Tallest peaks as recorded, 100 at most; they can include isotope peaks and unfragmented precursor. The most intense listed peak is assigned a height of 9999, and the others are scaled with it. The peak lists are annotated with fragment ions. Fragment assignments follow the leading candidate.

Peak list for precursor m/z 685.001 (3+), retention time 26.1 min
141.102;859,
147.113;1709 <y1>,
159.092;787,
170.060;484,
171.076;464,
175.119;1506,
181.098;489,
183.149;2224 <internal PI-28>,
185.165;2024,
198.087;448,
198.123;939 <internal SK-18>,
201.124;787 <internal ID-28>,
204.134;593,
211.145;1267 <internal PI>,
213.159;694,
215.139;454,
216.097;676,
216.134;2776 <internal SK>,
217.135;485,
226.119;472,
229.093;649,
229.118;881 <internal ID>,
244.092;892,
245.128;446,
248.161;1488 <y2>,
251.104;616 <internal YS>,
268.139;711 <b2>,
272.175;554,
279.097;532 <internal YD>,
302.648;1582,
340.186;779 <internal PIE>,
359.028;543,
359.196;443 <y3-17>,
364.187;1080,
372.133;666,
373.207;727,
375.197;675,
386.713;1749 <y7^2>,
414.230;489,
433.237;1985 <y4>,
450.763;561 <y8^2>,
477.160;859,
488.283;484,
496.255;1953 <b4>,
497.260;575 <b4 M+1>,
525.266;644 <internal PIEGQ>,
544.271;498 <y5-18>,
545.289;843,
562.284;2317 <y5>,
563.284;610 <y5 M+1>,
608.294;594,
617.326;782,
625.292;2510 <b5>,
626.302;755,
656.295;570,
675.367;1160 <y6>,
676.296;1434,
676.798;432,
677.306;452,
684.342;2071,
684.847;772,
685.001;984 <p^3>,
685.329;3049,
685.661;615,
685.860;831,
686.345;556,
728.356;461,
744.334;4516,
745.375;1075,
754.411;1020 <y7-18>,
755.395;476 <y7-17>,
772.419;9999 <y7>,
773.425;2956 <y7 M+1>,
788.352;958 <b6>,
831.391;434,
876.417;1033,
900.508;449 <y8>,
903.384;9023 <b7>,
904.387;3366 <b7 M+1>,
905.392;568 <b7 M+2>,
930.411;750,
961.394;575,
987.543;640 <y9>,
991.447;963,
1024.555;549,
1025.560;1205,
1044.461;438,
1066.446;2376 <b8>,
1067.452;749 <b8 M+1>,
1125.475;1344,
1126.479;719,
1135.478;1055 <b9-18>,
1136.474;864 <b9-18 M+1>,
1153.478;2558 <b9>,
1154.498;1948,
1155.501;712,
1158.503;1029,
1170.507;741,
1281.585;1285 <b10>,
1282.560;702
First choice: [-17.0265]-QRIDEYDYSKPIEGQTK
Confidence: near certain
PTMs: cyclisation to pyroglutamate on the N-terminus; Molecular formula: C90H137N23O32; Monoisotopic mass: 2051.9800 Da; Neutral mass: 2051.981 Da; Residues whose order the peaks leave open: Q1-R2, I3-D4, G14-Q15
Likely interfering peptide: VINNWPC[+57.0215]NPEK, charge 2, m/z 685.83; its peaks: 213.159 = b2, 373.207 = y3, 744.334 = y6, 930.411 = y7, 1044.461 = y8, 1158.503 = y9

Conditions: Sample species: Echinococcus multilocularis. The peptides result from digestion with trypsin. MS2 fragmentation method: HCD.